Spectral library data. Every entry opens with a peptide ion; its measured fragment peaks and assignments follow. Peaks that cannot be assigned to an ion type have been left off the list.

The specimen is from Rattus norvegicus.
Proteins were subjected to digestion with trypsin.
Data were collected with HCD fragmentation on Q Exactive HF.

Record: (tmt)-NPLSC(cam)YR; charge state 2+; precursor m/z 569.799
230.171 100.0 whole tag / 344.214 87.3 b1 / 795.381 65.5 y6 / 175.119 58.2 y1 / 136.076 47.6 imm(Y) / 554.348 26.2 b3
321.157 24.1 y2-NH3 / 641.385 20.8 b4 / 316.219 18.8 a1 / 801.406 16.3 b5 / 561.288 15.6 precursor-NH3^2 / 112.087 13.3 imm(R-NH3)
133.043 12.4 imm(C(cam)) / 560.791 11.2 precursor-H2O^2 / 783.401 9.7 b5-H2O / 158.093 9.0 y1-NH3 / 778.341 8.3 y6-NH3 / 338.180 7.3 y2
585.242 6.3 y4
P(correct): 0.95